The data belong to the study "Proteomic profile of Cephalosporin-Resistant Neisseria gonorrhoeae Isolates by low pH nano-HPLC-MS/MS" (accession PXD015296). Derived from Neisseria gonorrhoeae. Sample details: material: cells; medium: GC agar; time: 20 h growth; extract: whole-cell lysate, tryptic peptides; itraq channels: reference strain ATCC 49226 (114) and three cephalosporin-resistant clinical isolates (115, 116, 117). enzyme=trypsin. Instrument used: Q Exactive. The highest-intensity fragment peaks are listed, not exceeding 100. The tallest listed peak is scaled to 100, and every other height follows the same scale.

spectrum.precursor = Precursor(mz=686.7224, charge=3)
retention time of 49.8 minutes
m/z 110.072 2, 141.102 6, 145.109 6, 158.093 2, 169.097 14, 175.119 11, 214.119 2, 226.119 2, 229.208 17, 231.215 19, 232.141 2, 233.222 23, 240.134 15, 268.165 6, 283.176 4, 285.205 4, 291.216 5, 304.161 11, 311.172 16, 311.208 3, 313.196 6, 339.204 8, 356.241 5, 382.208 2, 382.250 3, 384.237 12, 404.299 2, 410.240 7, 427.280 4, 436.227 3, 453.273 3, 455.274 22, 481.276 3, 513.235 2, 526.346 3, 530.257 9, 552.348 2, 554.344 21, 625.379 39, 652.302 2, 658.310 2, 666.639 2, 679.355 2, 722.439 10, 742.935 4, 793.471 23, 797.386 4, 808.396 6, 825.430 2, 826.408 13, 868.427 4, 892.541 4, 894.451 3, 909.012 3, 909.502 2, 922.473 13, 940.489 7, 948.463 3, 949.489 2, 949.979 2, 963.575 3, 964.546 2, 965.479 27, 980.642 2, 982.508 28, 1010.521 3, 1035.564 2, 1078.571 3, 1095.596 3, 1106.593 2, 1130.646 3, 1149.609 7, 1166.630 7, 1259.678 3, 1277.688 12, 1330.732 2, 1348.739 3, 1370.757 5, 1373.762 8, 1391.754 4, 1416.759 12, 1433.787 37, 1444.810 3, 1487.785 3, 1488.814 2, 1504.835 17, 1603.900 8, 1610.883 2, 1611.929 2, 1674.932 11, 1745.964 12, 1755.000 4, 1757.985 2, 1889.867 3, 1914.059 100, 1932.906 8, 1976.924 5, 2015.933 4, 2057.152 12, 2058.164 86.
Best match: (+144.10)-PAAAVAPAVALPAGARPEER (99%)
Chemical formula: C88[13C]3H152N27[15N]O26
Mass error: -2.4 ppm
Explained intensity: 58%
Bonds covered: 14 of 19
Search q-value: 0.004
Measured neutral mass: 2057.145 Da
Ion assignments:
y1	175.119
y2	304.161
y4	530.257
y9	982.508
y10	1095.596
y11	1166.630
y14	1433.787
y15	1504.835
y16	1603.900
y17	1674.932
y18	1745.964
y19^2	909.012
b2	313.196
b3	384.237
b4	455.274
b5	554.344
b6	625.379
b7	722.439
b8	793.471
b9	892.541
b10	963.575
b18	1755.000
y1-17	158.093
y4-17	513.235
y7-17	797.386
y8-17	868.427
y9-17	965.479
y10-17	1078.571
y11-17	1149.609
y14-17	1416.759
y15-17	1487.785
a2	285.205
a3	356.241
a4	427.280
a5	526.346
p	2058.164
internal AP-28	141.102
internal AP	169.097
internal AAA	214.119
internal PAG	226.119
internal APA	240.134
internal VAP	268.165
internal AVAP	339.204
intact tag	145.109